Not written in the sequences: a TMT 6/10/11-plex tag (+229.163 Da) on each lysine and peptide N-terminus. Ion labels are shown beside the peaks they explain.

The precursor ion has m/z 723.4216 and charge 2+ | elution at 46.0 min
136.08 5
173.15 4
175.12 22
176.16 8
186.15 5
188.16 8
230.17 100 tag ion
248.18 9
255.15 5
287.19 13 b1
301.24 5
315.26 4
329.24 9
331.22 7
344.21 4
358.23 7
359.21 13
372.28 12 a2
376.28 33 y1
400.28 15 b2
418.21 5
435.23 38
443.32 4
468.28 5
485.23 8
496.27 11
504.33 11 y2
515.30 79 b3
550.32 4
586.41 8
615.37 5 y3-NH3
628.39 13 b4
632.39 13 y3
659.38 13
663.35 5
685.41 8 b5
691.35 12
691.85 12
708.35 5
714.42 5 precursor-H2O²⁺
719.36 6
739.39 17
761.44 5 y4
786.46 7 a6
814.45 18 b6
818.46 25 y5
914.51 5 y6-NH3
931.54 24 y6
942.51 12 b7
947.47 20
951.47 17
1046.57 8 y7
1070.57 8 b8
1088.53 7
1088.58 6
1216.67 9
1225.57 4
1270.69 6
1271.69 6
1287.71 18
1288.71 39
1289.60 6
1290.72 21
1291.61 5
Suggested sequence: GLDIGEQQK
Confidence: confident
Elemental formula: C57[13C]8H110N14[15N]2O20
Theoretical neutral mass: 1444.8291 Da
Backbone bonds with an ion: 8 of 8
Organism: Drosophila melanogaster

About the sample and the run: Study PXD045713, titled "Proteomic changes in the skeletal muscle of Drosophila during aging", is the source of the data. Derived from Drosophila melanogaster. The sample: run type: fraction series; strain: w1118; material: thorax (skeletal muscle), male; mixed conditions: age 1 week and 8 weeks; fraction: 13. Digestion protease: trypsin. Instrument and fragmentation method: Orbitrap Fusion, HCD.